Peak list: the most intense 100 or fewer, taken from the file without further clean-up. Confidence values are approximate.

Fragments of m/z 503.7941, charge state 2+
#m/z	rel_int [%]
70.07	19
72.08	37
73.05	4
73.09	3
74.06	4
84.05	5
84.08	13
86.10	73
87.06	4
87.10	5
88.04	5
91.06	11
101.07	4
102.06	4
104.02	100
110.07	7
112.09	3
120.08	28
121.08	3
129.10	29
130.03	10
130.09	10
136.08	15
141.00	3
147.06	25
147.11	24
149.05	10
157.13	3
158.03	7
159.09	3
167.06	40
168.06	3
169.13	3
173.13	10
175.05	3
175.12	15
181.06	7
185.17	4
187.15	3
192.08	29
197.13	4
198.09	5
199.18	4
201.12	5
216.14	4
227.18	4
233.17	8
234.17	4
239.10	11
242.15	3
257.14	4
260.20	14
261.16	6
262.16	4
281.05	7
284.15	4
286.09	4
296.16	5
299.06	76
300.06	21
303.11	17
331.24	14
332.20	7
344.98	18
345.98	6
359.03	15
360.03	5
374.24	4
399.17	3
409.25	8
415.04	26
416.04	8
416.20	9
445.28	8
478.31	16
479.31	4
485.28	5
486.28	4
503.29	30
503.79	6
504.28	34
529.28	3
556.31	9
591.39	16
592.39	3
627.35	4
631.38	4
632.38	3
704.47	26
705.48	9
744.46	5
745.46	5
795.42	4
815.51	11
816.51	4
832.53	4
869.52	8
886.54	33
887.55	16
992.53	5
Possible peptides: {"C[Propionamide]QLLFALK": 0.90}
PTMs: propionamide on C1
Chemical formula: C47H79N11O11S
Precursor error: +5.5 ppm
Species: Homo sapiens
Residues whose order the peaks leave open: none
Assignments:
  84.05 imm Q-NH3
  84.08 imm K-NH3
  86.10 imm L/I
  87.10 imm L/I 13C
  101.07 imm Q
  120.08 imm F
  121.08 imm F 13C
  129.10 y1-H2O+
  130.09 y1-NH3+
  147.06 a1+
  147.11 y1+
  260.20 y2+
  286.09 b2-NH3+
  303.11 b2+
  331.24 y3+
  332.20 internal-LFA
  374.24 internal-LLF
  399.17 b3-NH3+
  416.20 b3+
  445.28 internal-LLFA
  478.31 y4+
  479.31 y4+ 13C
  529.28 b4+
  591.39 y5+
  592.39 y5+ 13C
  704.47 y6+
  705.48 y6+ 13C
  815.51 y7-NH3+
  816.51 y7-NH3+ 13C
  832.53 y7+

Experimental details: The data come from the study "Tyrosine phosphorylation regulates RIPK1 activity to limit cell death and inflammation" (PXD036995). Species: Homo sapiens. The sample: strain: HEK293T; material: cells; genotype: overexpression of Flag-tagged human RIPK1; treatment: anti-Flag pull-down of Flag-RIPK1; extract: anti-Flag immunoprecipitate, in-gel tryptic digest. Proteins were cut into peptides with trypsin. Instrument used: Orbitrap Fusion. Fragmentation used: HCD.